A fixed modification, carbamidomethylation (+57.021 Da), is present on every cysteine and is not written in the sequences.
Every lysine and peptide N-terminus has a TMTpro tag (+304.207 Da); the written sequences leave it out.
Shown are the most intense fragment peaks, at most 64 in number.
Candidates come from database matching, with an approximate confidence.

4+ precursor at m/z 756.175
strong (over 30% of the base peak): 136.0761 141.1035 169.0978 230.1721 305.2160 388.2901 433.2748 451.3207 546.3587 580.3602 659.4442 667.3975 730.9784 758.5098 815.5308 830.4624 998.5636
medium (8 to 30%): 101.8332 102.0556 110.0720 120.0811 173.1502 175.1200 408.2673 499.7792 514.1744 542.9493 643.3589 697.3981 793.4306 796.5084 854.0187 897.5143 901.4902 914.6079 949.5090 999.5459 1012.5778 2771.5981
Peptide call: QLIVGVNKMDSTEPAYSEK (prob. 0.99)
Mods: only the fixed ones
Elemental formula: C115[13C]21H224N26[15N]6O41S
Share of listed intensity explained: 80%
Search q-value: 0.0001
Precursor neutral mass: 3020.671 Da
Order taken from the database: N7-K8, T12-E13
Fragment matches: 102.0556 [imm E], 136.0761 [imm Y], 141.1035 [int PA-CO], 169.0978 [int PA], 305.2160 [whole tag], 433.2748 [b1], 451.3207 [y1], 499.7792 [y6(2+)], 546.3587 [b2], 580.3602 [y2], 659.4442 [b3], 667.3975 [y3], 730.9784 [b8(2+)], 758.5098 [b4], 796.5084 [b9(2+)], 815.5308 [b5], 830.4624 [y4], 854.0187 [b10(2+)], 897.5143 [b11(2+)], 901.4902 [y5], 914.6079 [b6], 998.5636 [y6], 1012.5778 [b13(2+)]

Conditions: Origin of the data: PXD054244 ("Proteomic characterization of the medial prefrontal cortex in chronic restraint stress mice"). The sample analysed here came from Mus musculus. Experimental condition: material: medial prefrontal cortex. Protease for the digest: trypsin. Tandem mass spectra were obtained on Orbitrap Fusion Lumos.